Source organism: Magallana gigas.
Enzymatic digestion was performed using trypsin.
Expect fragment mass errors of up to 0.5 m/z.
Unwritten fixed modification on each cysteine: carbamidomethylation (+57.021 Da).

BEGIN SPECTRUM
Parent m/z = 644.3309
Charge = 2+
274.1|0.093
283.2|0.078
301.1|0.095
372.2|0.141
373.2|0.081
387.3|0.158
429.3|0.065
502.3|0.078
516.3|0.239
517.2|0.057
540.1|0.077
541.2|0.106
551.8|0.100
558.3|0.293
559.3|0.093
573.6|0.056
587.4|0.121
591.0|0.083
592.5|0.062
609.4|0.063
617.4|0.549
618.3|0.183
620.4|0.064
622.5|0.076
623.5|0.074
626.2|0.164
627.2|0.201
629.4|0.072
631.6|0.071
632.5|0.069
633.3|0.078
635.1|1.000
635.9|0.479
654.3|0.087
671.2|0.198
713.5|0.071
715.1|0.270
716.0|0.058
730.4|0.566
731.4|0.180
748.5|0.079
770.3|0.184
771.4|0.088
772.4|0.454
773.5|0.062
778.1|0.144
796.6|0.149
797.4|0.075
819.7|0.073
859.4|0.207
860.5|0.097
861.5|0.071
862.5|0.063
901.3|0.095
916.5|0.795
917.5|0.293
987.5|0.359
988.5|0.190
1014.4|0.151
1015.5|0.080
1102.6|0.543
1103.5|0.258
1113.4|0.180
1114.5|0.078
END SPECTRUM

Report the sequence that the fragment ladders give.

Precursor at m/z 644.3309 and 2+, hence neutral mass 1286.647 Da.

We read the y series from the C-terminus, starting from water plus a proton (19.018):
y2 274.1: +255.1 = a mass that would fit R + V
y3 387.3: +113.2 = L/I
y4 516.3: +129.0 = E
y5 617.4: +101.1 = T
y6 730.4: +113.0 = L/I
y7 859.4: +129.0 = E
y8 916.5: +57.1 = G
y9 987.5: +71.0 = A
y10 1102.6: +115.1 = D
MH+ - last y ion: 185.1 = a mass that would fit A + N, or G + K/Q

Beginning at a proton (1.007), read the b ions from the N-terminus:
b? 301.1: +300.1 = a mass that would fit H + Y, or N + W
b? 372.2: +71.1 = A
b? 429.3: +57.1 = G
b? 558.3: +129.0 = E
b? 671.2: +112.9 = L/I
b? 772.4: +101.2 = T
b? 901.3: +128.9 = E
b? 1014.4: +113.1 = L/I
b? 1113.4: +99.0 = V
From the final b ion to the full peptide (MH+, water subtracted): 156.2 = R

So far the sequence reads [gap 185.1]DAGELTELVR, with masses in place of the unread parts. L = Leu or Ile.

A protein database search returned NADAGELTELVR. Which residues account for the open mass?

The gap of 185.1 is NA, calculated 185.080.
Peptide mass: 1286.647 Da (calculated).

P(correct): 99%
Peak assignments: y2 (274.1); b3 (301.1); b4 (372.2); y3 (387.3); b5 (429.3); y4 (516.3); y4 isotope (517.2); b6-H2O (540.1); b6-NH3 (541.2); y10++ (551.8); b6 (558.3); b6 isotope (559.3); y11++ (587.4); y5 (617.4); y5 isotope (618.3); parent-H2O++ (635.1); b7-NH3 (654.3); b7 (671.2); y6 (730.4); y6 isotope (731.4); b8 (772.4); b8 isotope (773.5); y7 (859.4); y7 isotope (860.5); b9 (901.3); y8 (916.5); y8 isotope (917.5); y9 (987.5); y9 isotope (988.5); b10 (1014.4); b10 isotope (1015.5); y10 (1102.6); y10 isotope (1103.5); b11 (1113.4); b11 isotope (1114.5)